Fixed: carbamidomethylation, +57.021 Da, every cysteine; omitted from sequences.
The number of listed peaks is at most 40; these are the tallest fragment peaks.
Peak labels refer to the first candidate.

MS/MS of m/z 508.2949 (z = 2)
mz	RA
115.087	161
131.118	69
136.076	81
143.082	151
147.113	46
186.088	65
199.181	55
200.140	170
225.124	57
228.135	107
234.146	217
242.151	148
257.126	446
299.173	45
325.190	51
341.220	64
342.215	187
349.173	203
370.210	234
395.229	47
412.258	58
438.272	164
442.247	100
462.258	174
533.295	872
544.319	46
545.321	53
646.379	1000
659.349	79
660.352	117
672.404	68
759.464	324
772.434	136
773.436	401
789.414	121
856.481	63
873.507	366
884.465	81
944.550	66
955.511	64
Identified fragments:
147.113,y1 +K
234.146,y2 +S
349.173,y3 +D
462.258,y4 +I
533.295,y5 +A
646.379,y6 +I
759.464,y7 +L
873.507,y8 +N
944.550,y9 +A
143.082,b2 +AA
257.126,b3 +N
370.210,b4 +L
856.481,y8-NH3
115.087,a2
342.215,a4
186.088,internal AN
200.140,internal NL-CO
228.135,internal NL
299.173,internal ANL
341.220,internal NLI
412.258,internal ANLI
Candidate: AANLIAIDSK (99%)
Modifications: none
Molecular formula: C44H78N12O15
Calculated monoisotopic mass: 1014.5710 Da
Error: +4.2 ppm
Matched intensity: 72%
Bond coverage: 9 of 9
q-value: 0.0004
From protein: Complement C3 (C3, Q2UVX4)
Position in protein: 1088-1097
Species: Bos taurus
Measured neutral mass: 1014.575 Da

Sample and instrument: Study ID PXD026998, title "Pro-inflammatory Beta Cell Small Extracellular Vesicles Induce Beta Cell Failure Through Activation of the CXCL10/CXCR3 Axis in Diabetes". The sample was taken from Mus musculus. The sample: strain: MIN6; material: small extracellular vesicles from beta cells. The sample was digested using trypsin. Precursors were fragmented using HCD; instrument: Orbitrap Fusion Lumos.